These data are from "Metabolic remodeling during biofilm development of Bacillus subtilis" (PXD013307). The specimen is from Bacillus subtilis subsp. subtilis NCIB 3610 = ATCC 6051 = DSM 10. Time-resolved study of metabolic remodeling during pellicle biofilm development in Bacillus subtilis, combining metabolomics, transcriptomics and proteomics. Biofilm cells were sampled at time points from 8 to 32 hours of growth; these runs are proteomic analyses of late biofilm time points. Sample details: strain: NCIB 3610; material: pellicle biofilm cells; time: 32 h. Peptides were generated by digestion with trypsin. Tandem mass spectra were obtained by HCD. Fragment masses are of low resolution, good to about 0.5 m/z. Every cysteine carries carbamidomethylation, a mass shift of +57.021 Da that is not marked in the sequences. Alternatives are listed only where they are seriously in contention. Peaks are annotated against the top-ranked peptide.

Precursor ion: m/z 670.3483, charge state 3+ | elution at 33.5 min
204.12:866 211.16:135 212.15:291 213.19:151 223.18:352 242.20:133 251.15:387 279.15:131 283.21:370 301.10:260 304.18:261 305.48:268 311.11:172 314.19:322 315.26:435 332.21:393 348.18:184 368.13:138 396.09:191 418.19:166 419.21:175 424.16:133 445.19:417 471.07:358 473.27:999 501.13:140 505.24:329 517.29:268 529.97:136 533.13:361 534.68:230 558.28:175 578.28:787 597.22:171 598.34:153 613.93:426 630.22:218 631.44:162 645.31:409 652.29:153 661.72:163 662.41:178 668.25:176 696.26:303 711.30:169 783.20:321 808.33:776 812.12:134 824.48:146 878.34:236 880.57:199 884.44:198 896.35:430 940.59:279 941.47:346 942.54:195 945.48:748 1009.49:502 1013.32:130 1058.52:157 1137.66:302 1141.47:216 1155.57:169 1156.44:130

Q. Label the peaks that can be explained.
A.
- 418.19: y(4)
- 517.29: y(5)
- 630.22: y(6)
- 940.59: y(9)
- 711.30: b(7)
- 941.47: b(9)
- 896.35: b(17)++
- 471.07: y(9)++ or b(9)++
- 942.54: b(9) 13C

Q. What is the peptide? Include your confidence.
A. ANSEHTATEQPNVIVLSAK
Probability correct: 0.99

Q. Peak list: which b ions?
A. b7, b9 and b17.

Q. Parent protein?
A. Polyketide synthase PksJ (pksJ, P40806), residues 3784 to 3802.

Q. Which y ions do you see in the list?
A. y4, y5, y6 and y9.

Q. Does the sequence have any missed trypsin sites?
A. It has none.